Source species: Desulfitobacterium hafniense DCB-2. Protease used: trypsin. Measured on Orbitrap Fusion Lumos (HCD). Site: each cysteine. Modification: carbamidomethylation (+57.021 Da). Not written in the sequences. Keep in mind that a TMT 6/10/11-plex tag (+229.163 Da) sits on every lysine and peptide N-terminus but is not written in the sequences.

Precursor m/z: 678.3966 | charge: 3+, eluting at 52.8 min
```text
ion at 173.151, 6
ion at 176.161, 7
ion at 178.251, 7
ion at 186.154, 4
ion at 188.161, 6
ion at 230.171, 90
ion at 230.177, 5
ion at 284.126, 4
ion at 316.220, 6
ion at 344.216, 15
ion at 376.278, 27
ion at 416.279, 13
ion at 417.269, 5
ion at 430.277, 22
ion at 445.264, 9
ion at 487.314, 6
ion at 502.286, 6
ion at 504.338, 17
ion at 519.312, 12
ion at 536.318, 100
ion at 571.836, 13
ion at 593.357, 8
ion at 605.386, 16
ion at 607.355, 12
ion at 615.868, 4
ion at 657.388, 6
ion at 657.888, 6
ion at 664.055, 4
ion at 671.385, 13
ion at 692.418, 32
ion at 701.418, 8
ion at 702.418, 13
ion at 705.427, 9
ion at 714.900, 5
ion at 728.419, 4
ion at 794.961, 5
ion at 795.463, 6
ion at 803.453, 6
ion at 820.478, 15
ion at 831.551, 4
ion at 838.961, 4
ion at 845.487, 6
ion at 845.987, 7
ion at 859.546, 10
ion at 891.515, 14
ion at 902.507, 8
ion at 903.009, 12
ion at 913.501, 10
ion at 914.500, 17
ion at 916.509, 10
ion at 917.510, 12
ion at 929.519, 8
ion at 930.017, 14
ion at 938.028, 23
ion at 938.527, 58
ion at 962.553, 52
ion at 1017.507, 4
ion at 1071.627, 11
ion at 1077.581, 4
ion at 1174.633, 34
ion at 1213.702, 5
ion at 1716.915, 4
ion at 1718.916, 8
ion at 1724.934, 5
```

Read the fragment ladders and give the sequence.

With a charge of 3+, the precursor at m/z 678.3966 amounts to 2032.168 Da as a neutral molecule.

y ions in order from the C-terminus, measured from water plus a proton (19.018):
y1 376.278: +357.260 = K(+229.16)
y2 504.338: +128.060 = Q
y3 605.386: +101.048 = T
y4 692.418: +87.032 = S
y5 820.478: +128.060 = Q
y6 891.515: +71.037 = A
y7 962.553: +71.038 = A
y8 1077.581: +115.028 = D
y9 1174.633: +97.052 = P
Beyond the last y ion, up to the whole peptide (MH+): 858.54 = a gap, left open

Start at 1.007 (a proton) and follow the b series from the N-terminus:
b1 344.216: +343.209 = N with the terminal +229.16
b2 445.264: +101.048 = T
b3 502.286: +57.022 = G
b4 859.546: +357.260 = K(+229.16)
b6 1071.627: +212.081 = a gap, perhaps D + P
b8 1213.702: +142.075 = maybe A + A

The peptide that matches is NTGKPDAAQSTQK, with a calculated mass of 2032.152 Da.

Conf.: near certain, 99%
Annotation: y1 +K (376.278) | y2 +Q (504.338) | y3 +T (605.386) | y4 +S (692.418) | y5 +Q (820.478) | y6 +A (891.515) | y7 +A (962.553) | y8 +D (1077.581) | y9 +P (1174.633) | y11^2 +GK (794.961) | y12^2 +T (845.487) | b1 +N (344.216) | b2 +T (445.264) | b3 +G (502.286) | b4 +K (859.546) | b4^2 (430.277) | b6 +PD (1071.627) | b6^2 (536.318) | b7^2 +A (571.836) | b8 +A (1213.702) | b8^2 (607.355) | b9^2 +Q (671.385) | b10^2 +S (714.900) | y2-NH3 (487.314) | y5-NH3 (803.453) | a1 (316.220) | a2 (417.269) | a4 (831.551) | int(PDA) (284.126) | tag ion (230.171) | y11^2 13C (795.463) | y12^2 13C (845.987)